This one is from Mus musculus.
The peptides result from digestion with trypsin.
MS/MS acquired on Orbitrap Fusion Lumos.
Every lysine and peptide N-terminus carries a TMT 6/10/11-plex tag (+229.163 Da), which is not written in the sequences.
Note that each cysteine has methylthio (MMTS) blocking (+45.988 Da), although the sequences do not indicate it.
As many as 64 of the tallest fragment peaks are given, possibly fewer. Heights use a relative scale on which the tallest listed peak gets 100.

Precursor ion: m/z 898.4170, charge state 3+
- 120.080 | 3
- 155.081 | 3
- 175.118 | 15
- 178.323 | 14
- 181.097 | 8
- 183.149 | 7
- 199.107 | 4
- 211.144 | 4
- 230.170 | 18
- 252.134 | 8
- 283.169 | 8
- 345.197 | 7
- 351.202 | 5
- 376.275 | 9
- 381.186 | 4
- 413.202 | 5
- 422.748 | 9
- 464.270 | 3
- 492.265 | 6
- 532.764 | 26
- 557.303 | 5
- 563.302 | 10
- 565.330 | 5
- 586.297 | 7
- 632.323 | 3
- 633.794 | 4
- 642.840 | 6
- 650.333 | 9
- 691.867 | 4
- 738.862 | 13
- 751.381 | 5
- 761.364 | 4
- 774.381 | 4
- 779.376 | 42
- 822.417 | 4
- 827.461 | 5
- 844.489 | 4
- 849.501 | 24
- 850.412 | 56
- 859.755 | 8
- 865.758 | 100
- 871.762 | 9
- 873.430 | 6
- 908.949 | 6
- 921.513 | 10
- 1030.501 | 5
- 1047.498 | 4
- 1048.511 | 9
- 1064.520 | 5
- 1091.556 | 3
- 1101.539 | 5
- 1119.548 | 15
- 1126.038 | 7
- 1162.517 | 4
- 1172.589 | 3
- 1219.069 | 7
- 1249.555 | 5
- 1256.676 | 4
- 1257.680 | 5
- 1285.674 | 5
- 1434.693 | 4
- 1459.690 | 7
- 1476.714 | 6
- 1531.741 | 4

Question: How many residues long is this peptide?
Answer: Length: 22 residues.

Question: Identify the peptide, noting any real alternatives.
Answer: {"DFASEAPTAPLSDACPLS[Phospho]PHRR": 0.99}

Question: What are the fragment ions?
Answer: y1 175.118; y4 565.330; y4^2 283.169; b1 345.197; b2 492.265; b3 563.302; b4 650.333; b5 779.376; b6 850.412; b8 1048.511; b9 1119.548; b13 1531.741; y7-H3PO4 844.489; y7-H3PO4^2 422.748; y9-H3PO4 1064.520; y9-H3PO4^2 532.764; y11-H3PO4^2 633.794; y13-H3PO4 1476.714; y13-H3PO4^2 738.862; y14-H3PO4^2 774.381; y16-H3PO4^2 873.430; y17-H3PO4^2 908.949; y21-H3PO4^2 1126.038; b4-H2O 632.323; b5-H2O 761.364; b8-H2O 1030.501; b9-H2O 1101.539; a2 464.270; a5 751.381; a6 822.417; a9 1091.556; precursor-H3PO4^3 865.758; internal-PT-H2O 181.097; internal-PL-CO 183.149; internal-PT 199.107; internal-PL 211.144; internal-PLSD 413.202; F immonium 120.080; whole tag 230.170

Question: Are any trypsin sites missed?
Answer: 1 missed, following R21.

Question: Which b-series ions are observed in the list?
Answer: b1, b2, b3, b4, b5, b6, b8, b9 and b13.